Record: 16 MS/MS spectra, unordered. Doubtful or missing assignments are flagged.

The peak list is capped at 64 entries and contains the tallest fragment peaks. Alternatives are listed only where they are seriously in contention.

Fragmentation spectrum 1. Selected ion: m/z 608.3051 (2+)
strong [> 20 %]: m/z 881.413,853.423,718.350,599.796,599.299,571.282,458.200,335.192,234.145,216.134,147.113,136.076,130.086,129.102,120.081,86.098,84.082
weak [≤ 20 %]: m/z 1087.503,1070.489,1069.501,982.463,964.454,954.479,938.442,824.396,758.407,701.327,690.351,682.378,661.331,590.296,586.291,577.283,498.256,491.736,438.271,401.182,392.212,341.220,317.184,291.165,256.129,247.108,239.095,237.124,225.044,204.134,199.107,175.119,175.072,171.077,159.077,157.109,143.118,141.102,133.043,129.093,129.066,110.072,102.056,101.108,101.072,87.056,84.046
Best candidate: RE(cam)DIFYTSK
How sure: 50%
Also possible: RED(cam)IFYTSK (20%); (cam)-REDIFYTSK (5%)
Peak labels, taking the likeliest candidate: 84.082 [imm. K-NH3], 86.098 [imm. L/I], 101.108 [imm. K], 120.081 [imm. F], 129.102 [y1-H2O], 130.086 [y1-NH3], 136.076 [imm. Y], 147.113 [y1], 216.134 [y2-H2O], 234.145 [y2], 317.184 [y3-H2O], 335.192 [y3], 458.200 [b3], 491.736 [b7^2], 498.256 [y4], 571.282 [b4], 599.299 [precursor-H2O^2], 599.796 [precursor-NH3^2], 701.327 [b5-NH3], 718.350 [b5], 758.407 [y6], 853.423 [a6], 881.413 [b6], 964.454 [b7-H2O], 982.463 [b7], 1069.501 [b8]

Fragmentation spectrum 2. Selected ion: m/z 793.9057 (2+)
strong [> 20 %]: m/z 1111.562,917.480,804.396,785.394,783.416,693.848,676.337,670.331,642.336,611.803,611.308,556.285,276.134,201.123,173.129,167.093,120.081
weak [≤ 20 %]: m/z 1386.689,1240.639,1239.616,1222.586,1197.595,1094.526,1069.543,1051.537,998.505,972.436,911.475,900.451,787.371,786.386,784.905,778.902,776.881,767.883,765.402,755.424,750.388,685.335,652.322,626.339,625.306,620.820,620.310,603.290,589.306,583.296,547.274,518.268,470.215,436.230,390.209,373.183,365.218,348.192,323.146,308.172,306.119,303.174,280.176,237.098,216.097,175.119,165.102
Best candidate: SIFQH(cam)IQSAQSQR
How sure: 90%
Bond coverage: 12 of 12 | From protein: Thyroid hormone receptor-associated protein 3 (THRAP3, Q9Y2W1) | Order not shown by the fragments: none
Peak labels: 120.081 [imm. F], 173.129 [a2], 175.119 [y1], 201.123 [b2], 216.097 [internal QS], 276.134 [internal FQ], 280.176 [internal H(cam)I-CO], 303.174 [y2], 308.172 [internal H(cam)I], 323.146 [internal QH(cam)], 348.192 [b3], 373.183 [y3-NH3], 390.209 [y3], 436.230 [internal QH(cam)I], 470.215 [internal FQH(cam)], 518.268 [y4], 547.274 [y9-H2O^2], 556.285 [y9^2], 583.296 [internal IFQH(cam)], 589.306 [y5], 611.308 [y10-H2O^2], 611.803 [y10-NH3^2], 620.310 [y10^2], 642.336 [a5], 652.322 [b5-H2O], 670.331 [b5], 676.337 [y6], 685.335 [y11-NH3^2], 693.848 [y11^2], 750.388 [y12^2], 755.424 [a6], 765.402 [b6-H2O], 783.416 [b6], 784.905 [precursor-H2O^2], 785.394 [precursor-NH3^2], 786.386 [y7-H2O], 787.371 [y7-NH3], 804.396 [y7], 900.451 [y8-NH3], 911.475 [b7], 917.480 [y8], 998.505 [b8], 1051.537 [b9-H2O], 1069.543 [b9], 1094.526 [y9-NH3], 1111.562 [y9], 1197.595 [b10], 1222.586 [y10-NH3], 1239.616 [y10], 1386.689 [y11]

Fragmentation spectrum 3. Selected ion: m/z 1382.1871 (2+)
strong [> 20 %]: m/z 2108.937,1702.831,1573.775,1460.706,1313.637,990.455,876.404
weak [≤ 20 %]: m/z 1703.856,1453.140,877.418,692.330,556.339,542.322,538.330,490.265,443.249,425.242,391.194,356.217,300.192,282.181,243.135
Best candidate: VSLLEIYNEELFD(-h2o)LLNPSSDVSER
How sure: 85%
Bond coverage: 11 of 23 | From protein: Kinesin-like protein KIF11 (KIF11, P52732) | Order not shown by the fragments: V1-L3, L4-E5, I6-E9, D13-L15, P17-S18, S19-D20, S22-R24
Peak labels: 243.135 [internal LE], 282.181 [b3-H2O], 300.192 [b3], 356.217 [internal LLE], 391.194 [y3], 443.249 [internal SLLE], 490.265 [y4], 542.322 [b5], 692.330 [y6], 876.404 [y8], 990.455 [y9], 1313.637 [y12], 1460.706 [y13], 1573.775 [y14], 1702.831 [y15]

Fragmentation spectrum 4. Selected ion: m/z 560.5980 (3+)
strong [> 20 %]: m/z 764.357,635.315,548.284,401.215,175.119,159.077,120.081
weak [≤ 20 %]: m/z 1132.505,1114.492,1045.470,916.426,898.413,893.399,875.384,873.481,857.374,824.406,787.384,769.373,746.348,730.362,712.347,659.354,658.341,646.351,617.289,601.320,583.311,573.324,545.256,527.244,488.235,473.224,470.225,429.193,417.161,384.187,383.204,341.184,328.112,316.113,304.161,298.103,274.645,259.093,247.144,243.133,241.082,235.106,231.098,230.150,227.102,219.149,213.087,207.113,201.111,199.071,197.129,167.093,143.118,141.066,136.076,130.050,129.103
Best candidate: KTEELE(cam)EESFPER
How sure: 65%
Also possible: KTEE(cam)LEEESFPER (10%)
Peak labels, taking the likeliest candidate: 120.081 [imm. F], 175.119 [y1], 201.111 [y3^2], 207.113 [internal SF-CO], 213.087 [internal TE-H2O], 227.102 [internal PE], 230.150 [b2], 231.098 [internal TE], 235.106 [internal SF], 241.082 [internal EE-H2O], 243.133 [internal EL], 259.093 [internal EE], 274.645 [y4^2], 298.103 [internal E(cam)E-H2O], 304.161 [y2], 316.113 [internal E(cam)E], 341.184 [b3-H2O], 383.204 [y3-H2O], 384.187 [y3-NH3], 401.215 [y3], 470.225 [b4-H2O], 473.224 [internal TEEL], 488.235 [b4], 548.284 [y4], 573.324 [a5], 583.311 [b5-H2O], 601.320 [b5], 635.315 [y5], 746.348 [y6-H2O], 764.357 [y6], 769.373 [b6-H2O], 787.384 [b6], 875.384 [y7-H2O], 893.399 [y7], 898.413 [b7-H2O], 916.426 [b7], 1045.470 [b8], 1114.492 [b9-H2O], 1132.505 [b9]

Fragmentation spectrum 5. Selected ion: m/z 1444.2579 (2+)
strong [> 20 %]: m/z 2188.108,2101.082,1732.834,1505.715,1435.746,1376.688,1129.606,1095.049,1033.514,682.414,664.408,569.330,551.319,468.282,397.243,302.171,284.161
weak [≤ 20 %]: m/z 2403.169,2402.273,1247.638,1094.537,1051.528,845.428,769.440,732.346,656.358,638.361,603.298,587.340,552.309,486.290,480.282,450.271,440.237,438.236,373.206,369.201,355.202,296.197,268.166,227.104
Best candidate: TSIIATISPASLNLEETLSTLEYAH(cam)R
How sure: 75%
Peak labels: 284.161 [b3-H2O], 302.171 [b3], 369.201 [y2], 373.206 [internal ATIS], 397.243 [b4-H2O], 440.237 [y3], 468.282 [b5-H2O], 486.290 [b5], 569.330 [b6-H2O], 587.340 [b6], 603.298 [y4], 682.414 [b7-H2O], 732.346 [y5], 769.440 [b8-H2O], 845.428 [y6], 1033.514 [y8], 1094.537 [y19^2], 1247.638 [y10], 1376.688 [y11], 1435.746 [precursor-NH3^2], 1505.715 [y12], 1732.834 [y14], 2101.082 [y18], 2188.108 [y19]

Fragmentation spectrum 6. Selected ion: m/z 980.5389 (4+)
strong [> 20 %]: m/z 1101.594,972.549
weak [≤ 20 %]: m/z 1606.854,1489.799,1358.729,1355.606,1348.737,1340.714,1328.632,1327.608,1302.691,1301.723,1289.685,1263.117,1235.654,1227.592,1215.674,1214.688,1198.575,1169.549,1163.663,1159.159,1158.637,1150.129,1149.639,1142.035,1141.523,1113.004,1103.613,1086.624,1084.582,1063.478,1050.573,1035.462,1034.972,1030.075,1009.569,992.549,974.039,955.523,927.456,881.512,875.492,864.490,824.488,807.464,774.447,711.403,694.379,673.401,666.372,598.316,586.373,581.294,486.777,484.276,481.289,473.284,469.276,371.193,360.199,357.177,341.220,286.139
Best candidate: NILQELLGQPVQRPASSNLLSGLMGSLEPTTSLLGQR isolated at M+1
How sure: 98%
Bond coverage: 20 of 36 | From protein: Eukaryotic translation initiation factor 4E transporter (EIF4ENIF1, Q9NRA8) | Order not shown by the fragments: N1-L3, P10-L19, S21-G22, L23-M24, G25-S26, G35-R37
Peak labels: 341.220 [b3], 360.199 [y3], 371.193 [internal LQE], 469.276 [b4], 473.284 [y4], 481.289 [internal PVQR], 484.276 [internal ILQE], 486.777 [y9^2], 581.294 [b5-NH3], 586.373 [y5], 598.316 [b5], 673.401 [y6], 694.379 [b6-NH3], 711.403 [b6], 774.447 [y7], 807.464 [b7-NH3], 824.488 [b7], 864.490 [b8-NH3], 875.492 [y8], 881.512 [b8], 955.523 [y9-NH3], 972.549 [y9], 992.549 [b9-NH3], 1009.569 [b9], 1030.075 [b19^2], 1086.624 [b20^2], 1101.594 [y10], 1149.639 [b22-H2O^2], 1150.129 [b22-NH3^2], 1158.637 [b22^2], 1214.688 [y11], 1340.714 [y13-H2O], 1358.729 [y13]

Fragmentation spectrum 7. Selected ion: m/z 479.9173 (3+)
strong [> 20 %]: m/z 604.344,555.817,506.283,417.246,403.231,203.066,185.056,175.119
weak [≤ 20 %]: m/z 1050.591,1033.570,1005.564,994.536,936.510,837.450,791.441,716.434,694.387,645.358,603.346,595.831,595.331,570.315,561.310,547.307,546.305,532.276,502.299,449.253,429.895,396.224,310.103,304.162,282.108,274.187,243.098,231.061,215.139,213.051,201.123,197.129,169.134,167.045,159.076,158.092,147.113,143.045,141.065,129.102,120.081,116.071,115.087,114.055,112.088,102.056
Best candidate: DDPVD(-h2o)LRLDIER
How sure: 85%
Bond coverage: 8 of 11 | From protein: Thyroid hormone receptor-associated protein 3 (THRAP3, Q9Y2W1) | Order not shown by the fragments: D5-R7
Peak labels: 102.056 [imm. E], 112.088 [imm. R-NH3], 158.092 [y1-NH3], 169.134 [internal PV-CO], 175.119 [y1], 197.129 [internal PV], 203.066 [a2], 213.051 [b2-H2O], 231.061 [b2], 304.162 [y2], 310.103 [b3-H2O], 403.231 [y10^3], 417.246 [y3], 506.283 [y8^2], 532.276 [y4], 547.307 [y9-NH3^2], 555.817 [y9^2], 595.831 [y10-NH3^2], 604.344 [y10^2], 645.358 [y5], 994.536 [y8-NH3]

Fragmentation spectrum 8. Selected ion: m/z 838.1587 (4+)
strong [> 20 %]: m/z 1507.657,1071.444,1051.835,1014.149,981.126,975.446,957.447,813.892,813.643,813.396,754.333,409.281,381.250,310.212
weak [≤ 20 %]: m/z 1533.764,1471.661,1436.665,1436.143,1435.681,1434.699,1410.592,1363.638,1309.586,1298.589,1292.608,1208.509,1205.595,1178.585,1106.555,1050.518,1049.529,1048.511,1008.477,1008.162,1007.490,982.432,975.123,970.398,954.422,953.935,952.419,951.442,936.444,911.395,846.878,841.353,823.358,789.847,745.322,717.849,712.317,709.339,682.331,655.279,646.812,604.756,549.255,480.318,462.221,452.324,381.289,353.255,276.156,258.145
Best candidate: VPLVAPEDLRDD(-h2o)IIENAPTTHTEEYSGEEK
How sure: 30%
Also possible: VPLVAPED(-h2o)LRDDIIENAPTTHTEEYSGEEK (30%); VPLVAPEDLRD(-h2o)DIIENAPTTHTEEYSGEEK (30%)
From protein: Protein arginine N-methyltransferase 5 (PRMT5, O14744)
Peak labels, taking the likeliest candidate: 258.145 [y2-H2O], 276.156 [y2], 310.212 [b3], 381.250 [internal PLVA], 381.289 [a4], 409.281 [b4], 452.324 [a5], 462.221 [y4], 480.318 [b5], 549.255 [y5], 604.756 [y10^2], 655.279 [y11^2], 712.317 [y6], 745.322 [y13-H2O^2], 754.333 [y13^2], 789.847 [y14^2], 813.396 [y29^4], 813.643 [y29^4 iso1], 813.892 [y29^4 iso2], 823.358 [y7-H2O], 841.353 [y7], 846.878 [y15^2], 911.395 [y16^2], 957.447 [y25^3], 970.398 [y8], 981.126 [y26^3], 1014.149 [y27^3], 1051.835 [y28^3], 1071.444 [y9], 1208.509 [y10], 1410.592 [y12], 1435.681 [b26-H2O^2], 1507.657 [y13]

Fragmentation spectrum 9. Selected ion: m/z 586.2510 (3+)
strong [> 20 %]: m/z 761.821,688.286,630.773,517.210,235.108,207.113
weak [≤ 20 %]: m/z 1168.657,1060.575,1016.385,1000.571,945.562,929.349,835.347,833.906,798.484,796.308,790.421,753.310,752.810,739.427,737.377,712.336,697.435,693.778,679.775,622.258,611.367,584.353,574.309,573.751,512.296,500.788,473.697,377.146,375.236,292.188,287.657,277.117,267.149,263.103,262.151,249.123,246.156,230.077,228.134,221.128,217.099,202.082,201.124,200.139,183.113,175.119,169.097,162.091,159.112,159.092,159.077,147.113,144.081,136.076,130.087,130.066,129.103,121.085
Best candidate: SFFDNISC(cam)D(-h2o)DNRER
How sure: 45%
Also possible: SFFDNISC(cam)DD(-h2o)NRER (45%)
From protein: Protein LSM14 homolog A (LSM14A, Q8ND56)
Peak labels, taking the likeliest candidate: 175.119 [y1], 183.113 [internal IS-H2O], 200.139 [internal NI-CO], 201.124 [internal IS], 202.082 [internal DN-CO], 207.113 [a2], 217.099 [b2-H2O], 228.134 [internal NI], 230.077 [internal DN], 235.108 [b2], 263.103 [internal FD], 287.657 [y4^2], 377.146 [internal FDN], 473.697 [y7^2], 517.210 [y8^2], 573.751 [y9^2], 574.309 [y4], 622.258 [y10-NH3^2], 630.773 [y10^2], 679.775 [y11-NH3^2], 688.286 [y11^2], 752.810 [y12-H2O^2], 753.310 [y12-NH3^2], 761.821 [y12^2], 929.349 [y7-NH3], 1016.385 [y8-NH3]

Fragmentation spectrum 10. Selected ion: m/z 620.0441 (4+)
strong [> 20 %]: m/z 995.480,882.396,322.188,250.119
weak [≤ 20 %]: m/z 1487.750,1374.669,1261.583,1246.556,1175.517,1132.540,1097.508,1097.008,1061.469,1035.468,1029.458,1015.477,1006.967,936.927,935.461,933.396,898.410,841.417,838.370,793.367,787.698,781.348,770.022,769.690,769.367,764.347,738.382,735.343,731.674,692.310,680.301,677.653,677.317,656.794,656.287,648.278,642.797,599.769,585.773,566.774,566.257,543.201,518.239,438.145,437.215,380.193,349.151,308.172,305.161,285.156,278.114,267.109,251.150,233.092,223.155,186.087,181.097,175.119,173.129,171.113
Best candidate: VANYC(cam)STH(cam)LLEHITTNEDFR
How sure: 75%
Peak labels: 171.113 [b2], 175.119 [y1], 186.087 [internal AN], 223.155 [internal HI-CO], 250.119 [internal NY-CO], 251.150 [internal HI], 267.109 [internal EH], 278.114 [internal NY], 285.156 [b3], 305.161 [y2-NH3], 308.172 [internal H(cam)L], 322.188 [y2], 349.151 [internal ANY], 380.193 [internal LEH], 437.215 [y3], 438.145 [internal NYC(cam)], 543.201 [internal C(cam)STH(cam)], 566.257 [y4], 566.774 [y9^2], 677.317 [y16^3], 677.653 [y16^3 iso1], 680.301 [y5], 731.674 [y17^3], 769.690 [y18^3], 770.022 [y18^3 iso1], 781.348 [y6], 793.367 [y19^3], 841.417 [y13^2], 882.396 [y7], 935.461 [y15^2], 995.480 [y8], 1006.967 [y16-NH3^2], 1015.477 [y16^2], 1097.008 [y17^2], 1097.508 [y17^2 iso1], 1132.540 [y9], 1261.583 [y10], 1374.669 [y11], 1487.750 [y12]

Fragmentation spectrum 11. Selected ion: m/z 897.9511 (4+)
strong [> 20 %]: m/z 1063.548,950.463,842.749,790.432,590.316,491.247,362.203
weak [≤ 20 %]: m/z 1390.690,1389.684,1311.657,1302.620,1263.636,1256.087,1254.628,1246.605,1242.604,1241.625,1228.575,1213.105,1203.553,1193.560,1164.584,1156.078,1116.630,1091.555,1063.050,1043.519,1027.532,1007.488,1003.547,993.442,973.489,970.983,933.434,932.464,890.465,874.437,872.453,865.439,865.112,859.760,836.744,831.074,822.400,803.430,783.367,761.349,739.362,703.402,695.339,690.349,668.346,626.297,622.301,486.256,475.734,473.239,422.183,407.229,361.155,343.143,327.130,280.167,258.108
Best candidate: KELDGFLSILC(cam)NNLH(cam)ELQENTIC(cam)SLVESQK
How sure: 50%
Also possible: KELDGFLSILC(cam)NNLHE(cam)LQENTIC(cam)SLVESQK (25%)
Peak labels, taking the likeliest candidate: 258.108 [internal QE], 343.143 [internal IC(cam)S-H2O], 361.155 [internal IC(cam)S], 362.203 [y3], 473.239 [y4-H2O], 475.734 [y8^2], 486.256 [b4], 491.247 [y4], 590.316 [y5], 690.349 [b6], 695.339 [y12-H2O^2], 703.402 [y6], 790.432 [y7], 803.430 [b7], 842.749 [b21^3], 872.453 [b8-H2O], 890.465 [b8], 933.434 [y8-NH3], 950.463 [y8], 970.983 [b16^2], 1003.547 [b9], 1027.532 [b17^2], 1063.548 [y9], 1091.555 [b18^2], 1116.630 [b10], 1156.078 [b19^2], 1164.584 [y10], 1213.105 [b20^2], 1228.575 [y20-NH3^2], 1311.657 [b22-NH3^2]

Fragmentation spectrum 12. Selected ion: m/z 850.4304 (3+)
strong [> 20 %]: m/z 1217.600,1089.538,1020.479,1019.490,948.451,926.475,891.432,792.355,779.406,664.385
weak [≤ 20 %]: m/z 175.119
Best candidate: (cam)-IPFFDDVGAVTLQYFDTLFQR
How sure: 65%
Peak labels: 175.119 [y1], 664.385 [y5], 779.406 [y6], 792.355 [b6], 891.432 [b7], 926.475 [y7], 948.451 [b8], 1019.490 [b9], 1089.538 [y8], 1217.600 [y9]

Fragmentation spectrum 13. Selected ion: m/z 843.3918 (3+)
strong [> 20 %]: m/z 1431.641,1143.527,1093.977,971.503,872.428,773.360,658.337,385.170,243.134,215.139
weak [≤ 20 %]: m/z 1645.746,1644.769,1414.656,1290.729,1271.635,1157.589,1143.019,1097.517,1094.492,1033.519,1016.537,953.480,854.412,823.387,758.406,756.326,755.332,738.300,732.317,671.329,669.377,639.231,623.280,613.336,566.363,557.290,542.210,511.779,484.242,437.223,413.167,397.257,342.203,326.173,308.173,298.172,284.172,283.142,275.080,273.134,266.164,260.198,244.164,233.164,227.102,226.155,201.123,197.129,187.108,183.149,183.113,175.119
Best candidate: no peptide assigned

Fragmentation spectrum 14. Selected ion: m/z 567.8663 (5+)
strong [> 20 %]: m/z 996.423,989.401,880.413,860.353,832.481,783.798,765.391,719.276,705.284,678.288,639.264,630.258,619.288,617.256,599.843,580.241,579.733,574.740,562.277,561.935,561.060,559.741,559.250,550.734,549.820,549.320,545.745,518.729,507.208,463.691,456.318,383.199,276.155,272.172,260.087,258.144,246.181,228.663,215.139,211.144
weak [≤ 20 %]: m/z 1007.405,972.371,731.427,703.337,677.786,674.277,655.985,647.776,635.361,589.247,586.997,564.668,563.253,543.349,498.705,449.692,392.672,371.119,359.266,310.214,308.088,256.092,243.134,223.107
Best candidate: D(-h2o)EYERHNSYTC(cam)EATHKTSTSPIVK
How sure: 65%
Also possible: DE(-h2o)YERHNSYTC(cam)EATHKTSTSPIVK (10%); DEYE(-h2o)RHNSYTC(cam)EATHKTSTSPIVK (10%)
Peak labels, taking the likeliest candidate: 228.663 [y4^2], 246.181 [y2], 310.214 [internal PIV], 359.266 [y3], 456.318 [y4], 463.691 [b7^2], 507.208 [b8^2], 543.349 [y5], 549.320 [y10^2], 579.733 [b9-H2O^2], 599.843 [y11^2], 630.258 [b10-H2O^2], 635.361 [y12^2], 639.264 [b10^2], 719.276 [b11^2], 731.427 [y7], 783.798 [b12^2], 832.481 [y8]

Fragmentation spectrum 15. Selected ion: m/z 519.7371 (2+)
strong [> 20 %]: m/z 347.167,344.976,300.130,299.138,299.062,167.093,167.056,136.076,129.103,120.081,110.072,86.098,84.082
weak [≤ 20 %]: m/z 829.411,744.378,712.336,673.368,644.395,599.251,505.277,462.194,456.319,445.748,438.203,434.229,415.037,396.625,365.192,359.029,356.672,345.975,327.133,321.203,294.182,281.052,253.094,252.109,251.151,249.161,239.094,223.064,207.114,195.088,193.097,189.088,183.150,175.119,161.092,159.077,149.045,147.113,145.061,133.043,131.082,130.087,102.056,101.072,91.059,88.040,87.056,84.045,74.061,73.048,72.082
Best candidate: YYLHDD(cam)R
How sure: 75%
Peak labels: 86.098 [imm. L/I], 88.040 [imm. D], 110.072 [imm. H], 136.076 [imm. Y], 175.119 [y1], 299.138 [a2], 300.130 [y4^2], 327.133 [b2], 347.167 [y2], 356.672 [y5^2], 438.203 [y6^2], 462.194 [y3], 599.251 [y4], 712.336 [y5]

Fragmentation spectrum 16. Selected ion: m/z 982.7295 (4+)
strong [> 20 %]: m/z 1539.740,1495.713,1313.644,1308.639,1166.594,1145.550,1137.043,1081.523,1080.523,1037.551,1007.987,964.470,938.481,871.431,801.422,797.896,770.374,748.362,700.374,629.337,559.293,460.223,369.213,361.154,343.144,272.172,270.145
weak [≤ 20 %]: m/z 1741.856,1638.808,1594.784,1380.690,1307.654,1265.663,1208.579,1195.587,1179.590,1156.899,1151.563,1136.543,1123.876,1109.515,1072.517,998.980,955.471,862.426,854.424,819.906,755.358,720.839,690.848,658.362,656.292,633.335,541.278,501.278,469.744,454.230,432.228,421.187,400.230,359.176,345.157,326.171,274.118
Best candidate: VTC(cam)VVVDISKDD(-h2o)PEVQFSWFVDDVEVHTAQTQPR
How sure: 30%
Also possible: VTC(cam)VVVDISKD(-h2o)DPEVQFSWFVDDVEVHTAQTQPR (30%); VTC(cam)VVVD(-h2o)ISKDDPEVQFSWFVDDVEVHTAQTQPR (30%)
Peak labels, taking the likeliest candidate: 272.172 [y2], 274.118 [internal SW], 326.171 [internal PEV], 343.144 [b3-H2O], 359.176 [internal C(cam)VV], 361.154 [b3], 400.230 [y3], 421.187 [internal FSW], 432.228 [a4], 454.230 [internal PEVQ], 460.223 [b4], 469.744 [y8^2], 501.278 [y4], 541.278 [b5-H2O], 559.293 [b5], 629.337 [y5], 633.335 [y11^2], 658.362 [b6], 690.848 [y12^2], 700.374 [y6], 748.362 [y13^2], 770.374 [b14^2], 797.896 [y14^2], 801.422 [y7], 819.906 [b15^2], 862.426 [y15-H2O^2], 871.431 [y15^2], 938.481 [y8], 955.471 [y16-H2O^2], 964.470 [y16^2], 998.980 [y17-H2O^2], 1007.987 [y17^2], 1037.551 [y9], 1072.517 [y18-H2O^2], 1081.523 [y18^2], 1123.876 [y29^3], 1136.543 [y19-H2O^2], 1137.043 [y19-NH3^2], 1145.550 [y19^2], 1156.899 [y30^3], 1166.594 [y10], 1208.579 [b21-NH3^2], 1265.663 [y11], 1313.644 [b12], 1380.690 [y12], 1495.713 [y13], 1539.740 [b14], 1594.784 [y14], 1638.808 [b15], 1741.856 [y15]

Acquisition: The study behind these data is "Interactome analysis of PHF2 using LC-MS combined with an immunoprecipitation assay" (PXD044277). The sample was prepared from Homo sapiens. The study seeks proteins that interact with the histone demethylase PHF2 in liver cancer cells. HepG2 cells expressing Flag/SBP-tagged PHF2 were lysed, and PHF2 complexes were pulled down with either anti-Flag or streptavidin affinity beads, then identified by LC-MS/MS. For digestion, trypsin was used. The fragmentation method was HCD, and the measurements were made on Q Exactive.